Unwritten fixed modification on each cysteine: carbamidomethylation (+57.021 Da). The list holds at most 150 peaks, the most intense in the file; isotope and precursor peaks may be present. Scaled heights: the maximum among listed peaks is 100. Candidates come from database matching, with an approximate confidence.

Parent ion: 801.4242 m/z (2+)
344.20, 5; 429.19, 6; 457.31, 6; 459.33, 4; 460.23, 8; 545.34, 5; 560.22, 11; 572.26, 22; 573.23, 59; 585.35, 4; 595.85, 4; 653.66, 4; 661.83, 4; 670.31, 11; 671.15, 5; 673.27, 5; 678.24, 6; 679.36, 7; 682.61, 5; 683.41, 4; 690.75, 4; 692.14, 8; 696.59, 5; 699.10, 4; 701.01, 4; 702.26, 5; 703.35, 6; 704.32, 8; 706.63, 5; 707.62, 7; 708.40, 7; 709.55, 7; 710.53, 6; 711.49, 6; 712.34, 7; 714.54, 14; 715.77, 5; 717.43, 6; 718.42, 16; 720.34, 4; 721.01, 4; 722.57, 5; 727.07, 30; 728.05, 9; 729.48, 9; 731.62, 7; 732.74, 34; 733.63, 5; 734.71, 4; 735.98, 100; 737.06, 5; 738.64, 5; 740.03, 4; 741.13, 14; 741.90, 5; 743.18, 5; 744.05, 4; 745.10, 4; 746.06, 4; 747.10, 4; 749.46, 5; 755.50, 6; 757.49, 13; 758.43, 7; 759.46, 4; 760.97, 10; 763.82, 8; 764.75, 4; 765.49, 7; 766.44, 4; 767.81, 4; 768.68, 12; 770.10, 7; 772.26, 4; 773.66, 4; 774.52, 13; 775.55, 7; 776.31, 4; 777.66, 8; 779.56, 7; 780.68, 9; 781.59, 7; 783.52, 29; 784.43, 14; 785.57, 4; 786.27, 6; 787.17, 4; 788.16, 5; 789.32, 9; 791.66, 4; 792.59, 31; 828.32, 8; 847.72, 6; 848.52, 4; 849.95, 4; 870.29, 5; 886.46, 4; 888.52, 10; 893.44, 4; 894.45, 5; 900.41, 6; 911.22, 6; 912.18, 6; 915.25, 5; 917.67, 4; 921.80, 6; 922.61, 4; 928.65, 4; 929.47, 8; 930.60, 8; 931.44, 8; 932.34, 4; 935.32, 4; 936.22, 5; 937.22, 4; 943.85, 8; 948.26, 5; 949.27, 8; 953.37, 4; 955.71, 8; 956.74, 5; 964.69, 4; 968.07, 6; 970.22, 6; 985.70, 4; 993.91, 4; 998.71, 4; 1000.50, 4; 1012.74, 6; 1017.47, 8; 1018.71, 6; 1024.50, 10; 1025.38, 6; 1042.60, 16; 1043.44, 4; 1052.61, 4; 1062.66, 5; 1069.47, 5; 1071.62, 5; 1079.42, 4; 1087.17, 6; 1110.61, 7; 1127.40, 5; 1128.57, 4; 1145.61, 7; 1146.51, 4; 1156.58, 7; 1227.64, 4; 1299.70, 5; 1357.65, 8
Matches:
1) TIEIQENTLNSNLL (prob. 0.99)
Bonds covered: 9 of 13; Protein match: Desmoglein-1 (DSG1, Q02413); Position in protein: 275-288; Species: Homo sapiens; Precursor neutral mass: 1600.834 Da; Residues the ladder does not order: T1-E3, S11-N12
Marked peaks: b3 = 344.20; b4 = 457.31; y5 = 560.22; b5 = 585.35; b6 = 714.54; y7-NH3 = 757.49; y7-NH3 iso1 = 758.43; y7 = 774.52; y7 iso1 = 775.55; precursor-H2O++ = 792.59; y8 = 888.52; b8 = 929.47; y9-NH3 = 1000.50; b9-H2O = 1024.50; b9-H2O iso1 = 1025.38; b9 = 1042.60; b9 iso1 = 1043.44; y10 = 1145.61; y10 iso1 = 1146.51; b10 = 1156.58; b12 = 1357.65

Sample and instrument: Sample origin: Homo sapiens. Sample details: method: Orbitrap Fusion Lumos, chymotrypsin digest, CID. Proteolysis was carried out with chymotrypsin. Fragmentation was done with CID. Expect fragment mass errors of up to 0.5 m/z.